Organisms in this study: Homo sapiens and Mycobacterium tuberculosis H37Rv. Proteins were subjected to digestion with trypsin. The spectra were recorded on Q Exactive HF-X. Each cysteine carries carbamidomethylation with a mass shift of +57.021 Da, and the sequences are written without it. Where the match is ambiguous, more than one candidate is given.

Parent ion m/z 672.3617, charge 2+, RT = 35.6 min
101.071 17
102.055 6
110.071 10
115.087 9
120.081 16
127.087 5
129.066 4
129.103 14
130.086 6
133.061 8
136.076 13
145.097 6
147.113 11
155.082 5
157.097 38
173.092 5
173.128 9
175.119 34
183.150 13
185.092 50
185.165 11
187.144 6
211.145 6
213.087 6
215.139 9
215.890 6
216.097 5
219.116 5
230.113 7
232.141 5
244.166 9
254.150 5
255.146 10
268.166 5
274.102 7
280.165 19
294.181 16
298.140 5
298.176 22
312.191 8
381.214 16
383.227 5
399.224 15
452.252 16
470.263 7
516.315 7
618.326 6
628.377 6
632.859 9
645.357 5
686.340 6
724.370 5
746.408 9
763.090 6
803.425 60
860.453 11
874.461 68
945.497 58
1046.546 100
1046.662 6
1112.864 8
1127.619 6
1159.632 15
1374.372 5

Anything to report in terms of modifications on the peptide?
No reportable modification.

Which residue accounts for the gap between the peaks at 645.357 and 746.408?
The distance between the peaks is 101.051, which fits the residue mass of threonine (T), 101.048.

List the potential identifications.
SPITAAGTEVIER 99%

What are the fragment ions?
internal AG-CO at 101.071, E immonium at 102.055, internal AG at 129.066, internal TA-CO at 145.097, internal TA-H2O at 155.082, a2 at 157.097, internal TA at 173.092, y1 at 175.119, internal PI-CO at 183.150, b2 at 185.092, internal IT-CO at 187.144, internal PI at 211.145, internal IT at 215.139, internal AGT at 230.113, b3-H2O at 280.165, internal PIT-H2O at 294.181, b3 at 298.176, internal PIT at 312.191, b4-H2O at 381.214, internal PITA at 383.227, b4 at 399.224, b5-H2O at 452.252, b5 at 470.263, y4 at 516.315, y5 at 645.357, y6 at 746.408, y7 at 803.425, y8 at 874.461, y9 at 945.497, y10 at 1046.546, y11 at 1159.632

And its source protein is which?
Peptidoglycan glycosyltransferase RodA (rodA, P9WN99, Mycobacterium tuberculosis), residues 456 to 468.

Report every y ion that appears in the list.
y1, y4, y5, y6, y7, y8, y9, y10 and y11.

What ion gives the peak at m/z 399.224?
The peak at m/z 399.224 is the ion b4, which here means the first 4 residues (SPIT), charge 1+.